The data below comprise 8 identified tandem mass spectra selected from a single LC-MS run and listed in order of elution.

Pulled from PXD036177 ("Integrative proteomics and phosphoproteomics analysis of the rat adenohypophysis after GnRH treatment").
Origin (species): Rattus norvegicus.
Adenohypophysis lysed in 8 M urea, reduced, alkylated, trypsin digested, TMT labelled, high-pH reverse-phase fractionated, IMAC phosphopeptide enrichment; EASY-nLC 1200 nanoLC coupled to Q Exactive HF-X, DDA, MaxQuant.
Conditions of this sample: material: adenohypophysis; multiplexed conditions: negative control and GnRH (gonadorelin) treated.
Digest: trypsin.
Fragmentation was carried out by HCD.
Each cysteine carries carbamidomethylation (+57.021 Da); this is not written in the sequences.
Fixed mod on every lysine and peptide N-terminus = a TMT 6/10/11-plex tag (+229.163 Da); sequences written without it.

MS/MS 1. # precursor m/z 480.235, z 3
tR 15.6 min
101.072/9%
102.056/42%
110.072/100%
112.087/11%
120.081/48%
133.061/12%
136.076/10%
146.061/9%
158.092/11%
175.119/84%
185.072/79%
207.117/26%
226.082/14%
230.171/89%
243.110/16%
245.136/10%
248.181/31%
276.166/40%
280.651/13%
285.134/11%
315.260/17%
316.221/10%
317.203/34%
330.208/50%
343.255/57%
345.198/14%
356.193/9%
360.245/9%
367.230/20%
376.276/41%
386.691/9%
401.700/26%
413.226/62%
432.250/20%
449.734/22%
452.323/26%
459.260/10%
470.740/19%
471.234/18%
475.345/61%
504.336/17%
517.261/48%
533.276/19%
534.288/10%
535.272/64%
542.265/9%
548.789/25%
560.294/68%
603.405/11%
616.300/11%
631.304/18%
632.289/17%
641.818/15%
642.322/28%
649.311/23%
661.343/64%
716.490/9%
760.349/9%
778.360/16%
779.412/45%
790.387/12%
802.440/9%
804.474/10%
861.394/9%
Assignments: 175.119 = y1+ +R; 276.166 = y2+ +T; 413.226 = y3+ +H; 207.117 = y3++; 560.294 = y4+ +F; 280.651 = y4++; 661.343 = y5+ +T; 790.387 = y6+ +E; 317.203 = b1+ +S; 535.272 = b2+ +W[Dioxidation]; 649.311 = b3+ +N; 778.360 = b4+ +E; 158.092 = y1-NH3+; 386.691 = y6-H2O++; 517.261 = b2-H2O+; 631.304 = b3-H2O+; 632.289 = b3-NH3+; 760.349 = b4-H2O+; 861.394 = b5-H2O+; 285.134 = internal FH; 102.056 = imm E; 110.072 = imm H; 112.087 = imm R-NH3; 120.081 = imm F; 230.171 = whole tag
Putative peptide: SW[Dioxidation]NETFHTR
Probability correct: 0.90
Modifications: dioxidation on W2
Formula: C60[13C]4H92N17[15N]O20

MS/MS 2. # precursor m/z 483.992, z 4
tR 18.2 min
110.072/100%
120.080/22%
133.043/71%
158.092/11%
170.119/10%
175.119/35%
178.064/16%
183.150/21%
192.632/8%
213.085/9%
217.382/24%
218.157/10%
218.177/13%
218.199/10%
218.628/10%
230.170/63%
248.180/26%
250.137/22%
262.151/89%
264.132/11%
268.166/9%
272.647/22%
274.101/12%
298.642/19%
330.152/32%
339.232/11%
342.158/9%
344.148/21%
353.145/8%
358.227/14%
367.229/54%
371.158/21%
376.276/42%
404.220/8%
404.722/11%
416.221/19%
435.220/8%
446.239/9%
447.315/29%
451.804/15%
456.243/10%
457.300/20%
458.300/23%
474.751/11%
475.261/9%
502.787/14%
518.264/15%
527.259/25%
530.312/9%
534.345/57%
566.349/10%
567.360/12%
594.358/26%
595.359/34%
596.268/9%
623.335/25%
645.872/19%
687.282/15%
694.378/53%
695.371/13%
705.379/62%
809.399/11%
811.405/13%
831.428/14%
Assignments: 376.276 = y1+ +K; 447.315 = y2+ +A; 534.345 = y3+ +S; 694.378 = y4+ +C; 831.428 = y5+ +H; 416.221 = y5++; 518.264 = y7++ +GF; 623.335 = y9++ +PI; 367.229 = b1+ +H; 527.259 = b2+ +C; 264.132 = b2++; 344.148 = b3++ +C; 339.232 = a1+; 268.166 = internal PIG; 342.158 = internal GFH; 110.072 = imm H; 120.080 = imm F; 133.043 = imm C(cam); 230.170 = whole tag
Putative peptide: HCCPIGFHCSAK isolated at M+1
Probability correct: 0.99
Modifications: only the fixed ones
Formula: C77[13C]8H132N22[15N]2O21S3

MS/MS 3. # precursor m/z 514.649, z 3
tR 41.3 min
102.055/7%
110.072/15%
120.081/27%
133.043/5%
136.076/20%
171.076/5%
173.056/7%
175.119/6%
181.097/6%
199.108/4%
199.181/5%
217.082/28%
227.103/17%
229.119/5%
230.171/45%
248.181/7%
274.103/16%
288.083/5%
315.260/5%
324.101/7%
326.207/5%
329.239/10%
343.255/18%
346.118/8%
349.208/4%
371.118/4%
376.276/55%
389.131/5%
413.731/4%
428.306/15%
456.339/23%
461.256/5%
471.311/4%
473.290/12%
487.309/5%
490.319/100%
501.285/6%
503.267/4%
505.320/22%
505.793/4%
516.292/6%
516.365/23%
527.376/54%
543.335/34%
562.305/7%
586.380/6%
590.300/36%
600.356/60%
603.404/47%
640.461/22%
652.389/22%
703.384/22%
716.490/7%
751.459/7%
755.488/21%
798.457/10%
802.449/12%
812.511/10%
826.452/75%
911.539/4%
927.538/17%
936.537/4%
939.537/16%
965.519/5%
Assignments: 376.276 = y1+ +K; 490.319 = y2+ +N; 603.404 = y3+ +L; 716.490 = y4+ +I; 329.239 = b1+ +V; 428.306 = b2+ +V; 543.335 = b3+ +N[Deamidated]; 600.356 = b4+ +G; 826.452 = b6+ +PE; 939.537 = b7+ +I; 473.290 = y2-NH3+; 586.380 = y3-NH3+; 798.457 = a6+; 911.539 = a7+; 173.056 = internal N[Deamidated]G; 199.108 = internal PE-CO; 227.103 = internal PE; 102.055 = imm E; 230.171 = whole tag
Putative peptide: VVN[Deamidated]GPEILNK
Probability correct: 0.99
Modifications: deamidation on N3
Formula: C64[13C]8H122N14[15N]2O20

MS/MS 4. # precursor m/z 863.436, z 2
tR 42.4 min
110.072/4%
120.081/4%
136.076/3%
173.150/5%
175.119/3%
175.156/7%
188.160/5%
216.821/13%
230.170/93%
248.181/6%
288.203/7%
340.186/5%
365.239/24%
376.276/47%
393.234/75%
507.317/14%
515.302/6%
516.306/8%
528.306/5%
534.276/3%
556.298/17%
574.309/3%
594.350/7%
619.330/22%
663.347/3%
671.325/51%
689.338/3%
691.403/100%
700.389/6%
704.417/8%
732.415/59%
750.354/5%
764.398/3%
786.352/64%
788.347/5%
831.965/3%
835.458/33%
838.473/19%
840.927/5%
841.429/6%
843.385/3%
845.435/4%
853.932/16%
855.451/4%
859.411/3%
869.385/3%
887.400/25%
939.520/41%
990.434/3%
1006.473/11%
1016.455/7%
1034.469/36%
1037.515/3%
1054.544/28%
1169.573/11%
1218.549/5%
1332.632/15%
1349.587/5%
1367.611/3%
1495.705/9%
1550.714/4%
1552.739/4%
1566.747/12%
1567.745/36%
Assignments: 376.276 = y1+ +K; 507.317 = y2+ +M; 594.350 = y3+ +S; 691.403 = y4+ +P; 838.473 = y5+ +F; 939.520 = y6+ +T; 1054.544 = y7+ +D; 1169.573 = y8+ +D; 1332.632 = y9+ +Y; 393.234 = b1+ +Y; 556.298 = b2+ +Y; 671.325 = b3+ +D; 786.352 = b4+ +D; 887.400 = b5+ +T; 1034.469 = b6+ +F; 1218.549 = b8+ +PS; 1349.587 = b9+ +M; 1037.515 = y7-NH3+; 869.385 = b5-H2O+; 1016.455 = b6-H2O+; 365.239 = a1+; 528.306 = a2+; 859.411 = a5+; 1006.473 = a6+; 853.932 = p-H2O++; 120.081 = imm F; 136.076 = imm Y; 230.170 = whole tag
Putative peptide: YYDDTFPSMK isolated at M+1
Probability correct: 0.99
Modifications: only the fixed ones
Formula: C74[13C]8H119N13[15N]2O23S

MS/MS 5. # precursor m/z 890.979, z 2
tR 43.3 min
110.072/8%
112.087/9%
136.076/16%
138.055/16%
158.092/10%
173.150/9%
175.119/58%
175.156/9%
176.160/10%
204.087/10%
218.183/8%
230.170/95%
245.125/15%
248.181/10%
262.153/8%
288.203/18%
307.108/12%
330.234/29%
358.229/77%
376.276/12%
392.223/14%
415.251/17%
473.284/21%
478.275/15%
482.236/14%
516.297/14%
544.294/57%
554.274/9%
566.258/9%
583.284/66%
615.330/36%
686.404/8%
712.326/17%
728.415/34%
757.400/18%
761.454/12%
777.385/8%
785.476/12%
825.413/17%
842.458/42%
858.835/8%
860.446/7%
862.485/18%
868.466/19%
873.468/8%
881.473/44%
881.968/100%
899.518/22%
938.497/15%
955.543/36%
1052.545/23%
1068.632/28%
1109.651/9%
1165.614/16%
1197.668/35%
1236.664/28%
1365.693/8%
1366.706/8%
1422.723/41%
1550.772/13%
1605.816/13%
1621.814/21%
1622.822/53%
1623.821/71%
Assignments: 175.119 = y1+ +R; 262.153 = y2+ +S; 482.236 = y4+ +GY; 583.284 = y5+ +T; 712.326 = y6+ +E; 825.413 = y7+ +L; 938.497 = y8+ +L; 1052.545 = y9+ +N; 1165.614 = y10+ +L; 1236.664 = y11+ +A; 1365.693 = y12+ +E; 1422.723 = y13+ +G; 358.229 = b1+ +Q; 415.251 = b2+ +G; 544.294 = b3+ +E; 615.330 = b4+ +A; 728.415 = b5+ +L; 842.458 = b6+ +N; 955.543 = b7+ +L; 1068.632 = b8+ +L; 1197.668 = b9+ +E; 158.092 = y1-NH3+; 245.125 = y2-NH3+; 566.258 = y5-NH3+; 330.234 = a1+; 516.297 = a3+; 881.473 = p-H2O++; 881.968 = p-NH3++; 112.087 = imm R-NH3; 136.076 = imm Y; 230.170 = whole tag; 1366.706 = y12+ isotope
Putative peptide: QGEALNLLETGYSR isolated at M+1
Probability correct: 0.99
Modifications: only the fixed ones
Formula: C74[13C]4H127N20[15N]O26

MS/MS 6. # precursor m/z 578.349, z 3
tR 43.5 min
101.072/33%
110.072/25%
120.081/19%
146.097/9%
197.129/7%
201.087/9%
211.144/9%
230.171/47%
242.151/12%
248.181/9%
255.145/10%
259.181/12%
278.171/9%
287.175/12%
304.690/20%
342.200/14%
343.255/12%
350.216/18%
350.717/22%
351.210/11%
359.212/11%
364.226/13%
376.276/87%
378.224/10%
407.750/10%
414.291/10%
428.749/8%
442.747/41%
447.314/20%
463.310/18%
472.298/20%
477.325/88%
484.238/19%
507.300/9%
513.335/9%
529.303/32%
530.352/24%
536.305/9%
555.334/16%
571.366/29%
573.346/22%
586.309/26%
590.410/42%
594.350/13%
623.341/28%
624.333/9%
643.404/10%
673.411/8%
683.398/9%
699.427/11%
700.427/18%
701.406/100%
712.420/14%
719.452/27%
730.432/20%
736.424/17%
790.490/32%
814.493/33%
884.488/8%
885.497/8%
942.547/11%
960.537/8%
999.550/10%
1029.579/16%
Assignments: 376.276 = y1+ +K; 477.325 = y2+ +T; 590.410 = y3+ +I; 719.452 = y4+ +E; 790.490 = y5+ +A; 359.212 = b1+ +E; 472.298 = b2+ +I; 573.346 = b3+ +T; 701.406 = b4+ +Q; 814.493 = b5+ +L; 942.547 = b6+ +Q; 555.334 = b3-H2O+; 683.398 = b4-H2O+; 673.411 = a4+; 101.072 = imm Q; 230.171 = whole tag
Putative peptide: EITQLQAEITK isolated at M+1
Probability correct: 0.99
Modifications: only the fixed ones
Formula: C71[13C]8H136N16[15N]2O24

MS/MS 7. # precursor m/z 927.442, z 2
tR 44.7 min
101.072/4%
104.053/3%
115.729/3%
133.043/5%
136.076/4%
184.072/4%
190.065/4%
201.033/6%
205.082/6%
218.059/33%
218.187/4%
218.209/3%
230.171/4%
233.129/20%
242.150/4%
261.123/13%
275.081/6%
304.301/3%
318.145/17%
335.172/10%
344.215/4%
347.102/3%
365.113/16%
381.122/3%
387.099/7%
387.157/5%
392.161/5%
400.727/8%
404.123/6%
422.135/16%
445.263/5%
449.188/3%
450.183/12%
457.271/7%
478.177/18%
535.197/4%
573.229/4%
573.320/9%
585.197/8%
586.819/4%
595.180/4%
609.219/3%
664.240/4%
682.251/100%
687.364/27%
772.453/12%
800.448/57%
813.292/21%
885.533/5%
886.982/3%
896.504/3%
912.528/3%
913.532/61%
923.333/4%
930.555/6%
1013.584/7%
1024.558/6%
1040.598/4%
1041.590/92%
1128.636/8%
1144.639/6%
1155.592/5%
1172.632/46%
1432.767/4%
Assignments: 205.082 = y2+ +GE; 365.113 = y3+ +C; 422.135 = y4+ +G; 585.197 = y5+ +Y; 682.251 = y6+ +P; 813.292 = y7+ +M; 344.215 = b1+ +N; 445.263 = b2+ +T; 573.320 = b3+ +Q; 687.364 = b4+ +N; 800.448 = b5+ +L; 913.532 = b6+ +I; 1041.590 = b7+ +Q; 1172.632 = b8+ +M; 347.102 = y3-H2O+; 404.123 = y4-H2O+; 664.240 = y6-H2O+; 923.333 = y8-H2O+; 896.504 = b6-NH3+; 1024.558 = b7-NH3+; 772.453 = a5+; 885.533 = a6+; 1144.639 = a8+; 190.065 = internal GC-CO; 218.059 = internal GC; 233.129 = internal PY-CO; 242.150 = internal IQ; 261.123 = internal PY; 275.081 = internal GCG; 318.145 = internal PYG; 381.122 = internal YGC; 449.188 = internal MPYG; 478.177 = internal PYGC; 535.197 = internal PYGCG; 101.072 = imm Q; 104.053 = imm M; 133.043 = imm C(cam); 136.076 = imm Y; 230.171 = whole tag
Putative peptide: NTQNLIQMPYGCGE
Probability correct: 0.90
Could also be: NTQNLLQMPYGCGE (confidence 0.10)
Modifications: only the fixed ones
Formula: C75[13C]4H125N20[15N]O26S2

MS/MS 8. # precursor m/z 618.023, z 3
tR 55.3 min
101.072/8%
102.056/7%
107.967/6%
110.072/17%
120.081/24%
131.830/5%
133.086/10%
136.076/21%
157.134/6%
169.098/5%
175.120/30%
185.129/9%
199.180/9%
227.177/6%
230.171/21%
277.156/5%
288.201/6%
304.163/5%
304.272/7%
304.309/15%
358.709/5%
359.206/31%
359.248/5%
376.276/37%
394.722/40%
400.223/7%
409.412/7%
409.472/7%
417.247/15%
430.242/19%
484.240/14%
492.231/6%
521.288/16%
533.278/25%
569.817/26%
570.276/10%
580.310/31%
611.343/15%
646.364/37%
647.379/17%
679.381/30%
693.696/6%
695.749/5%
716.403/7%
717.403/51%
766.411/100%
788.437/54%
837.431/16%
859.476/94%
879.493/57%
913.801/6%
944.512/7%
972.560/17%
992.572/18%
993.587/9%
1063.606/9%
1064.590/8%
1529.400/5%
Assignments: 175.120 = y1+ +R; 304.163 = y2+ +E; 417.247 = y3+ +L; 580.310 = y4+ +Y; 679.381 = y5+ +V; 766.411 = y6+ +S; 879.493 = y7+ +L; 992.572 = y8+ +L; 533.278 = b3+ +SSE; 646.364 = b4+ +L; 717.403 = b5+ +A; 788.437 = b6+ +A; 859.476 = b7+ +A; 972.560 = b8+ +L; 400.223 = y3-NH3+; 157.134 = internal LA-CO; 185.129 = internal LA; 199.180 = internal LL-CO; 227.177 = internal LL; 277.156 = internal YL; 102.056 = imm E; 136.076 = imm Y; 230.171 = whole tag
Putative peptide: SSELAAALLSVYLER isolated at M+1
Probability correct: 0.99
Modifications: only the fixed ones
Formula: C80[13C]4H140N19[15N]O26